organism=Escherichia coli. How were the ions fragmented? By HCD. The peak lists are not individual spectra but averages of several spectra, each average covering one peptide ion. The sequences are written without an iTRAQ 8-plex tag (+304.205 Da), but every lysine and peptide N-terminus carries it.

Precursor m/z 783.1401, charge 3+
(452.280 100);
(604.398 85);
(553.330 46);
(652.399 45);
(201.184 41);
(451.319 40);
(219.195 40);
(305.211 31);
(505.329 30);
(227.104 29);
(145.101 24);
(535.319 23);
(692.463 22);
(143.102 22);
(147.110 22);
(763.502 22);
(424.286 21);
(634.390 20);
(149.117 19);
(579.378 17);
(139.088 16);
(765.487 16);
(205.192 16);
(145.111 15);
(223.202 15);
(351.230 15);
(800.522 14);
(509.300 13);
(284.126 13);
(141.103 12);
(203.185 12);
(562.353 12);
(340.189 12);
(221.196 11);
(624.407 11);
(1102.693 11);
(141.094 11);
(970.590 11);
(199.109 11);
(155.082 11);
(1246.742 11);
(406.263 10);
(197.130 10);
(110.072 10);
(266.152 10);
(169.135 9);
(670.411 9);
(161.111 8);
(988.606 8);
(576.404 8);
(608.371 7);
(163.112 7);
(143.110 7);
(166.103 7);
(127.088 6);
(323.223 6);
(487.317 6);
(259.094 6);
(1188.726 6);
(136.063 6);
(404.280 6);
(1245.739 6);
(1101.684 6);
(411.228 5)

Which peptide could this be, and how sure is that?
TVVPVSTLSGPELALQK
Assignment confidence: very strong, 99%

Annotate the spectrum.
y1 at 451.319; y2 at 579.378; y3 at 692.463; y4 at 763.502; y7 at 1102.693; y9 at 1246.742; b1 at 406.263; b2 at 505.329; b3 at 604.398; b5 at 800.522; b7 at 988.606; b8 at 1101.684; b9 at 1188.726; b10 at 1245.739; y2-NH3 at 562.353; b2-H2O at 487.317; b7-H2O at 970.590; a3 at 576.404; int(GPE) at 284.126; int(PEL) at 340.189; int(PELA) at 411.228; intact tag at 305.211

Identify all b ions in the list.
b1, b2, b3, b5, b7, b8, b9 and b10.

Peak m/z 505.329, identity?
It is b2 at m/z 505.329: the first 2 residues (TV), charge 1+.

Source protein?
Chorismate pyruvate-lyase (ubiC, P26602), residues 93 to 109.

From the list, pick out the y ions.
y1, y2, y3, y4, y7 and y9.